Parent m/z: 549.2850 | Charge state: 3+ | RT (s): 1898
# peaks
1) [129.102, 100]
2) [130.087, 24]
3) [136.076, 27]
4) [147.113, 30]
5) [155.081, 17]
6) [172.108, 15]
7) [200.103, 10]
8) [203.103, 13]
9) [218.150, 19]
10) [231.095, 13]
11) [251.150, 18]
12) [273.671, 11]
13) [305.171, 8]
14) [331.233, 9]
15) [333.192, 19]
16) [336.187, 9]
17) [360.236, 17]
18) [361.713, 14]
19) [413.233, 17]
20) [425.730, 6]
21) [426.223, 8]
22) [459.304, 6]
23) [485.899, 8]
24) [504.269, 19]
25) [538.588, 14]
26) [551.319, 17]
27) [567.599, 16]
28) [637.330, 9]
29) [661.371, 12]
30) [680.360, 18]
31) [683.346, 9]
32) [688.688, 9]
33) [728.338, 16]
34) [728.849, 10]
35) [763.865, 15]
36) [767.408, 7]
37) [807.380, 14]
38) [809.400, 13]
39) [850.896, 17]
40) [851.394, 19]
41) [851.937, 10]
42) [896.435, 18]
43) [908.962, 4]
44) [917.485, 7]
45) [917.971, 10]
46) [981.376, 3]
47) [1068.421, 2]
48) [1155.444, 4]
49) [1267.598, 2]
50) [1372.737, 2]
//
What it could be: {"LHKEELSEEGYLAK": "99%"}
Theoretical neutral mass: 1644.8359 Da | Cleavages seen: 10 of 13 | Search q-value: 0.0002 | Protein match: DNA (cytosine-5)-methyltransferase 1 (Dnmt1, P13864) | Protein positions: 68-81 | Species: Mus musculus | Order not shown by the fragments: L1-H2, G10-Y11
Fragment assignments:
m/z 129.102: y1-18
m/z 130.087: y1-17
m/z 136.076: Imm-Y
m/z 147.113: y1
m/z 218.150: y2
m/z 251.150: b2
m/z 331.233: y3
m/z 551.319: y5
m/z 637.330: b5
m/z 680.360: y6
m/z 809.400: y7
m/z 896.435: y8
m/z 1267.598: y11

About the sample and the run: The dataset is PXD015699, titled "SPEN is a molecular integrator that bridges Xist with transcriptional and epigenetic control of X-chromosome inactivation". Sample species: Mus musculus. The sample: material: nuclear extract; extract: GFP-trap immunoprecipitate. Proteolytic enzyme: trypsin. These are HCD spectra acquired on Q Exactive HF-X.